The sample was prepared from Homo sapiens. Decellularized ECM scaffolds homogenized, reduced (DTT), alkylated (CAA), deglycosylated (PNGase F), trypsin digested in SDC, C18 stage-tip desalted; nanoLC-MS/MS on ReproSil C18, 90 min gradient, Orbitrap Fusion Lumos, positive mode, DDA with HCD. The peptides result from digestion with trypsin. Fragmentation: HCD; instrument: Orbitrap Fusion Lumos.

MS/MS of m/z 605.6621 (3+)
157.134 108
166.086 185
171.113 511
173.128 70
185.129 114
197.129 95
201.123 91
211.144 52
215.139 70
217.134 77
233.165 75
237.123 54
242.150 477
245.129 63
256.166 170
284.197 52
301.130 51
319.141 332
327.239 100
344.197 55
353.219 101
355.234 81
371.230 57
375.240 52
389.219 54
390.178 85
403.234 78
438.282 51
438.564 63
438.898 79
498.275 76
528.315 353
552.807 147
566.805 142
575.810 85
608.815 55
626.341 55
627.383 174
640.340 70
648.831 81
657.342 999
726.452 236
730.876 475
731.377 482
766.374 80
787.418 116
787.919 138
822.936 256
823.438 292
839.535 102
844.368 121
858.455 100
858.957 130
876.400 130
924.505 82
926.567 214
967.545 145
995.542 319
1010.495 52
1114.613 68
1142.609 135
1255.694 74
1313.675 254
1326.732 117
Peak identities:
157.134: int AL-CO
171.113: b2
185.129: int AL
217.134: int FP-CO
242.150: b3
245.129: int FP
256.166: int AAL
301.130: y2-H2O
319.141: y2
327.239: a4
355.234: b4
390.178: y3
403.234: int AALF
438.282: int PALR
608.815: y11(2+)
648.831: y12-NH3(2+)
657.342: y12(2+)
730.876: y13(2+)
731.377: y13(2+)+i
787.418: y14(2+)
787.919: y14(2+)+i
822.936: y15(2+)
823.438: y15(2+)+i
858.455: y16(2+)
858.957: y16(2+)+i
876.400: y8
1313.675: y12
Proposed peptide: VAALFPALRPGGFQAHY
Est. probability: 0.99
Chemical formula: C87H127N23O20 | Theoretical neutral mass: 1813.9628 Da | Error: +0.9 ppm | Share of listed intensity explained: 59% | Source protein: Sequestosome-1 (SQSTM1, Q13501) | Observed mass: 1813.964 Da | Peptide ends: one end was not made by the enzyme | Order not fixed by the main ion series: A7-R9, P10-Q14, H16-Y17